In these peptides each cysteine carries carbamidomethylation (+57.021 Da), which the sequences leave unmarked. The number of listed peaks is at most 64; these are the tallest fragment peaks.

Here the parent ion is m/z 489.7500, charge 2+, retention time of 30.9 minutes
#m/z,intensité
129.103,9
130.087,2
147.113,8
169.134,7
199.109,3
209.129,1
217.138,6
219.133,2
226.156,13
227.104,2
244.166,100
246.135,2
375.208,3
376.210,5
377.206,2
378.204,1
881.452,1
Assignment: PETYLMPK (0.90)
Mass error: -3.8 ppm | Bond coverage: 5 of 7 | Order taken from the database: T3-L5
What each peak is: {"129.103": "y1-H2O", "130.087": "y1-NH3", "147.113": "y1", "199.109": "a2", "226.156": "y2-H2O", "227.104": "b2", "244.166": "y2", "375.208": "y3", "378.204": "int TYL", "881.452": "y7"}

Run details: Taxonomy: Homo sapiens. Cleaved with trypsin. Precursors were fragmented using HCD.